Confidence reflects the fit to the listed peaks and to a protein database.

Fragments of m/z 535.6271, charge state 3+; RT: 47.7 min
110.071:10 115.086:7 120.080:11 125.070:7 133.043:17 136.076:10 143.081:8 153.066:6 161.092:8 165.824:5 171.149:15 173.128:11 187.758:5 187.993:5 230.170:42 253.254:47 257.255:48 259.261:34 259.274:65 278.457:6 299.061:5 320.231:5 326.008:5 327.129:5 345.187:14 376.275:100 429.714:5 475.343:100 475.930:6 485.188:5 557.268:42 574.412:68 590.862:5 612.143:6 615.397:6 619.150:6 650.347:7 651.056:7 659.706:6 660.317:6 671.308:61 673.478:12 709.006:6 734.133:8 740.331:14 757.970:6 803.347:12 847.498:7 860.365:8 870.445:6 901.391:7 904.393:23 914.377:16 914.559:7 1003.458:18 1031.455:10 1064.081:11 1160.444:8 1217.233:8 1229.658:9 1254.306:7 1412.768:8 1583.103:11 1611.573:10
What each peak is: 133.043: imm(C(cam)) | 161.092: a2 | 230.170: intact tag | 327.129: int(PDN) | 345.187: b3 | 376.275: y1 | 475.343: y2 | 557.268: b5 | 574.412: y3 | 671.308: b6 | 673.478: y4 | 914.377: b8-H2O | 1003.458: a9 | 1031.455: b9
Rank 1: STRPDNC[Carbamidomethyl]TVVVK[TMT6plex] [99%]
Precursor error: +2.5 ppm
Intensity explained: 48%
Bonds covered: 7 of 11
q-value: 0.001
Source protein: RRM domain-containing protein (MGAL_10B088761, A0A8B6H7K9)
Location: 498-509
Observed mass: 1603.859 Da
Order not fixed by the main ion series: S1-R3, P4-D5, C7-T8

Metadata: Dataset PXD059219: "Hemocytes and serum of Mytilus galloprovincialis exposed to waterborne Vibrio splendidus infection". This sample is of Mytilus galloprovincialis origin. Sample details: run type: fraction series; material: hemocytes; tmt mix: 5 control and 5 Vibrio splendidus infected pools; fraction: high pH fraction 3. Digestion was done with trypsin. Instrument | LTQ Orbitrap Elite.